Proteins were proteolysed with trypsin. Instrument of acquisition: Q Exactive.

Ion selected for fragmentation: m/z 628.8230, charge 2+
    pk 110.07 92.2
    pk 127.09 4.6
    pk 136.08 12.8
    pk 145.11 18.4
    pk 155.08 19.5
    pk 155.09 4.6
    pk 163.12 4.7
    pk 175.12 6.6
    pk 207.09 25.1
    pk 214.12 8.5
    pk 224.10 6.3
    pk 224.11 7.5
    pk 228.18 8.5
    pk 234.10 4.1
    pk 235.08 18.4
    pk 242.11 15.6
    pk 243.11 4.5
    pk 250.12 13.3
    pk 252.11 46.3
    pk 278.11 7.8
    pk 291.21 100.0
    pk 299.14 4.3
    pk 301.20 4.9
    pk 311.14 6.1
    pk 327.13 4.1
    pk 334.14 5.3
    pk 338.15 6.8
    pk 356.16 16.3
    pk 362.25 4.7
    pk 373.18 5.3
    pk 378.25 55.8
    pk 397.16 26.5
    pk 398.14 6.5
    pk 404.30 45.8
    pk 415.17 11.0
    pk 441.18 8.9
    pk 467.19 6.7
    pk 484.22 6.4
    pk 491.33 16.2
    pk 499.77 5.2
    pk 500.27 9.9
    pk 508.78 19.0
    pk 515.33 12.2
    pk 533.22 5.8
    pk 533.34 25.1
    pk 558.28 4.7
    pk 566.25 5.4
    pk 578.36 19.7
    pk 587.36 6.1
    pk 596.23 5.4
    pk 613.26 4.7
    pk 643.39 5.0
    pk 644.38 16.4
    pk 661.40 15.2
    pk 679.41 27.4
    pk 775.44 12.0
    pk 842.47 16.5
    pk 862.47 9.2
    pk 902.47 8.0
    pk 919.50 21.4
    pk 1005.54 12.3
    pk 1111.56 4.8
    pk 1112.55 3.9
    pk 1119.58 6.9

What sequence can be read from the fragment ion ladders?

The precursor's neutral mass is 1255.631 Da, given m/z 628.8230 and charge 2+.

y ions read from the C-terminal end; the starting point is water plus a proton (19.018):
y1 291.21: +272.19 = K(+144.10)
y2 378.25: +87.04 = S
y3 491.33: +113.08 = L/I
y4 578.36: +87.03 = S
y5 679.41: +101.05 = T
y6 842.47: +163.06 = Y
y7 1005.54: +163.07 = Y
y8 1119.58: +114.04 = N
From: last y ion; to: whole peptide (MH+); difference: 137.06 = H

b series, N-terminal residue first, counted from a proton (1.007):
b2 252.11: +251.10 = a gap that may be H + N (this step gives no order)
b3 415.17: +163.06 = Y

Peptide matched to the spectrum: HNYYTSISK[+144.1021], computed mass 1255.632 Da. Caveat: nothing in these steps tells L from I.

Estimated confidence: high, 99%
Fragment assignments:
  110.07 H immonium
  136.08 Y immonium
  145.11 cleaved tag
  224.11 a2
  234.10 b2-H2O
  235.08 b2-NH3
  250.12 internal NY-CO
  252.11 b2
  278.11 internal NY
  291.21 y1
  299.14 internal YY-CO
  327.13 internal YY
  378.25 y2
  397.16 b3-H2O
  415.17 b3
  441.18 internal NYY
  491.33 y3
  578.36 y4
  661.40 y5-H2O
  679.41 y5
  842.47 y6
  1005.54 y7
  1119.58 y8